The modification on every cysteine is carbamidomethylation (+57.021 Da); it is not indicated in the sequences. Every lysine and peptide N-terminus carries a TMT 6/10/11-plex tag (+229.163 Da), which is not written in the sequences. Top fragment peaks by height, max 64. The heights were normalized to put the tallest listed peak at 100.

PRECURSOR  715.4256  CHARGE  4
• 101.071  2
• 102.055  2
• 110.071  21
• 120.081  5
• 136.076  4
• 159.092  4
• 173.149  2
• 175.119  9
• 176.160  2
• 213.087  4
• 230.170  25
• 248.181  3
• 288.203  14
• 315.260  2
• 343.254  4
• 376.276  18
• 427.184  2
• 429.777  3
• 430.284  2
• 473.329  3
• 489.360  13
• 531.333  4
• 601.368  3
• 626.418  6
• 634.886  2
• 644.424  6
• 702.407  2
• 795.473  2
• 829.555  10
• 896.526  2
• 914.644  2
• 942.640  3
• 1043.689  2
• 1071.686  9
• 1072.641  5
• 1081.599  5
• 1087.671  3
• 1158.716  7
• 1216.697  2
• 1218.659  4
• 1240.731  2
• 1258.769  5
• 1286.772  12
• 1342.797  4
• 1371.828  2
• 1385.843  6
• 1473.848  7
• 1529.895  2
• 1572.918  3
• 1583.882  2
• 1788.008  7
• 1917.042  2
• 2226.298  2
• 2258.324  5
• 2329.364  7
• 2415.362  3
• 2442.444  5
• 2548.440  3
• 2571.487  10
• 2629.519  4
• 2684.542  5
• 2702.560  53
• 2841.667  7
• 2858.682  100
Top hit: LKELESQVSGLEKEAIELR
Confidence: 99%
Not ruled out: n/a
Modified residues: only the fixed ones | Molecular formula: C118[13C]12H223N28[15N]3O39 | Error: -0.0 ppm | Explained intensity: 56% | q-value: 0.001 | Protein: Ribosome-binding protein 1 (RRBP1, Q9P2E9) | Residues: 989-1007 | Species: Homo sapiens | Precursor neutral mass: 2857.673 Da
Fragment assignments: y1+ at 175.12, y2+ at 288.20, y5+ at 601.37, y7+ at 1087.67, y11+ at 1473.85, y12+ at 1572.92, y14+ at 1788.01, y15+ at 1917.04, b1+ at 343.25, b3+ at 829.56, b4+ at 942.64, b5+ at 1071.69, b6+ at 1158.72, b7+ at 1286.77, b8+ at 1385.84, b10+ at 1529.90, b14+ at 2258.32, b15+ at 2329.36, b16+ at 2442.44, b17+ at 2571.49, b18++ at 1342.80, b7-H2O++ at 634.89, a1+ at 315.26, a4+ at 914.64, a5+ at 1043.69, p+ at 2858.68, immonium Q at 101.07, immonium E at 102.06, tag ion at 230.17

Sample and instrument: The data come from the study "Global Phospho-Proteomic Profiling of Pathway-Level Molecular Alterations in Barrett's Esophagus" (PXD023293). The sample was sourced from Homo sapiens. Sample conditions: material: esophageal biopsy; multiplexed: Barrett's esophagus, paired adjacent normal and non-Barrett's control biopsies. Enzyme used for proteolysis: trypsin. Data were collected on Q Exactive HF-X. These are deconvoluted peaks, so an ion of higher charge, the precursor included, can appear at its 1+ m/z.